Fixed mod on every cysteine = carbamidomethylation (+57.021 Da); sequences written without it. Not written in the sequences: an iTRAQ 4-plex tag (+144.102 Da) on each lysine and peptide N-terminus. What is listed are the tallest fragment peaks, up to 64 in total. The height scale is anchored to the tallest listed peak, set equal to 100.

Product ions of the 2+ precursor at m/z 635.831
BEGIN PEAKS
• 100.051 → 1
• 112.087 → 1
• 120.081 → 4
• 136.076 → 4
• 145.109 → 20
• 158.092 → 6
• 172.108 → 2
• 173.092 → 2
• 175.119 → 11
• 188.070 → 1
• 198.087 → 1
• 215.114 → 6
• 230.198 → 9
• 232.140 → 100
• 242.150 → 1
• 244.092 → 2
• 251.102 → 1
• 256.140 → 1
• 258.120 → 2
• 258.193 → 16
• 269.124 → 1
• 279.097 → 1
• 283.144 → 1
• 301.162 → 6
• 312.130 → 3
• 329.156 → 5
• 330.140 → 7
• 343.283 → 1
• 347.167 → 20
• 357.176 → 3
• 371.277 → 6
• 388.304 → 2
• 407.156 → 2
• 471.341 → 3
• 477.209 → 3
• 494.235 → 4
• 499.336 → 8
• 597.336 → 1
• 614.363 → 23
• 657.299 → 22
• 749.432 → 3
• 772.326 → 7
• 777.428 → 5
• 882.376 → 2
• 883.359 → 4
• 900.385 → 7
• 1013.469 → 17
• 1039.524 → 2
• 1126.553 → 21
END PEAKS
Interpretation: LLQDYFN[Deamidated]GR (0.99)
Theoretical neutral mass: 1269.6475 Da
Explained intensity: 89%
Bonds covered: 8 of 8
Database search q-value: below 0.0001
Matched peaks:
232.140  y2
614.363  b4
657.299  y5
347.167  y3
145.109  tag ion
1013.469  y8
258.193  b1
175.119  y1
230.198  a1
499.336  b3
330.140  y3-NH3
772.326  y6
900.385  y7
158.092  y1-NH3
371.277  b2
215.114  y2-NH3
777.428  b5
329.156  y5^2
120.081  Imm-F
883.359  y7-NH3
494.235  y4
136.076  Imm-Y
749.432  a5
477.209  y4-NH3
357.176  int(LQD)
471.341  a3
1039.524  b7
244.092  int(QD)
882.376  y7-H2O
407.156  int(QDY)
112.087  Imm-R-NH3
597.336  b4-NH3
242.150  int(LQ)
343.283  a2
279.097  int(DY)
251.102  int(DY-CO)

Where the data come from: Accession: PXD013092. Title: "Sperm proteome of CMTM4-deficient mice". The sample was sourced from Mus musculus. Experimental condition: material: sperm; itraq mix: Cmtm4 knockout and wild type. The enzyme used for digestion was trypsin. Instrument: Q Exactive.